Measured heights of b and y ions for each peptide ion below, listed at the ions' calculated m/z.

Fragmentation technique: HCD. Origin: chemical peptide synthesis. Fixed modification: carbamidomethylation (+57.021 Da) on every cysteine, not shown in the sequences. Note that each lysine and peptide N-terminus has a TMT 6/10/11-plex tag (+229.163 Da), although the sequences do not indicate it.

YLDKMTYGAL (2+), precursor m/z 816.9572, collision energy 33
132.102 2 y1
203.139 2 y2
260.160 1 y3
393.234 25 b1
423.224 3 y4
506.318 10 b2
555.325 24 b5^2
605.849 53 b6^2
621.345 57 b3
687.381 57 b7^2
715.891 79 b8^2
751.410 100 b9^2
978.602 3 b4
1012.570 30 y7
1127.597 9 y8
1210.691 2 b6
1240.681 11 y9

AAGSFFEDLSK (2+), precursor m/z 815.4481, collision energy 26
301.207 37 b1
372.244 28 b2
376.276 28 y1
429.266 11 b3
463.308 26 y2
516.298 15 b4
576.392 89 y3
663.366 24 b5
691.419 26 y4
810.435 16 b6
820.461 11 y5
939.477 22 b7
967.530 16 y6
1054.504 100 b8
1114.598 16 y7
1167.588 16 b9
1201.630 8 y8
1254.620 12 b10
1258.652 26 y9
1329.689 33 y10

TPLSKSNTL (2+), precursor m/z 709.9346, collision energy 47
132.102 2 y1
233.150 4 y2
331.218 100 b1
428.271 4 b2
493.326 2 b5^2
541.355 19 b3
593.863 4 b7^2
628.387 10 b4
791.482 10 y5
878.514 17 y6
991.599 4 y7
1088.651 18 y8

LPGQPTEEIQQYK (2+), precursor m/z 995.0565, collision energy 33
343.254 100 b1
376.276 21 y1
440.307 3 b2
497.328 5 b3
539.339 17 y2
625.387 27 b4
667.398 12 y3
682.867 6 y9^2
795.456 14 y4
823.488 1 b6
823.933 24 y12^2
908.540 8 y5
952.530 2 b7
1037.583 6 y6
1081.573 4 b8
1166.625 3 y7
1194.657 3 b9
1267.673 2 y8
1322.715 2 b10
1364.726 18 y9
1450.774 1 b11
1549.806 1 y11
1646.859 13 y12

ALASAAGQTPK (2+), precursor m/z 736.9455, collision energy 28
301.207 31 b1
376.276 8 y1
414.291 36 b2
473.328 100 y2
485.328 38 b3
572.361 21 b4
574.376 22 y3
586.845 1 y10^2
643.398 25 b5
702.435 7 y4
714.435 34 b6
759.456 32 y5
771.456 11 b7
830.493 20 y6
899.515 16 b8
901.530 10 y7
988.562 18 y8
1000.562 28 b9
1059.600 14 y9
1172.684 9 y10

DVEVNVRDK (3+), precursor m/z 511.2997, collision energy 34
324.206 3 y3^2
345.197 36 b1
373.740 10 y4^2
376.276 47 y1
430.761 3 y5^2
444.266 32 b2
480.295 41 y6^2
491.303 49 y2
521.298 10 b7^2
544.817 7 y7^2
573.308 100 b3
578.812 14 b8^2
594.351 46 y8^2
647.404 2 y3
672.377 38 b4
746.472 2 y4
786.419 41 b5
860.515 3 y5
885.488 9 b6
959.584 4 y6

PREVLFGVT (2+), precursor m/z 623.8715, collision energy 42
120.066 23 y1
219.134 7 y2
356.221 29 b4^2
412.763 38 b5^2
483.324 6 b2
486.297 30 b6^2
514.808 89 b7^2
564.342 4 b8^2
612.367 24 b3
711.435 37 b4
824.519 51 b5
971.588 18 b6
1028.609 100 b7